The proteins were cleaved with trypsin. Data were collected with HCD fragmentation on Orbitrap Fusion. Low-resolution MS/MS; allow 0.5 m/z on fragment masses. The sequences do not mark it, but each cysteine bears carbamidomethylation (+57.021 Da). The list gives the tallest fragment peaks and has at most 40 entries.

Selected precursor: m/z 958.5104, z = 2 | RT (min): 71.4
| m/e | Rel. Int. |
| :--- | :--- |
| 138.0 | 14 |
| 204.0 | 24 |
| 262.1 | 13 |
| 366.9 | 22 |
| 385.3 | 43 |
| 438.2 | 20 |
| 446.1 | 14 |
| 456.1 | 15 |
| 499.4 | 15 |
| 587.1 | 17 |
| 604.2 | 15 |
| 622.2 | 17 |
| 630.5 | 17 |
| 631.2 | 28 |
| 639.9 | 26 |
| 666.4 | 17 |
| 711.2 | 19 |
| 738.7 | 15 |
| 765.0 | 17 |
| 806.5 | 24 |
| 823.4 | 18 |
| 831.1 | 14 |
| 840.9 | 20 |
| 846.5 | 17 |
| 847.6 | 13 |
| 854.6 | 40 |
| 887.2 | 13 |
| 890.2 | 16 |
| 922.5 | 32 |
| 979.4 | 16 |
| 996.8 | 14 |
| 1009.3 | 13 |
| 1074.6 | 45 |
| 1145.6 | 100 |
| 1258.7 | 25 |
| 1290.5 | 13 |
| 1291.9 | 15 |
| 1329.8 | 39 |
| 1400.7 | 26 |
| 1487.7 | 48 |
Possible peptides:
1. LTTLSAALASN[Deamidated]DVAAMPIR (0.75)
Observed mass: 1915.006 Da
Fragment annotation: y3 at 385.3, y4-NH3 or b5-NH3 at 499.4, y5 or b6 at 587.1, a7 at 630.5, y10 at 1074.6, y11 at 1145.6, y12 or b13 at 1258.7, y13 or b14 at 1329.8, y14 or b15 at 1400.7, y15 at 1487.7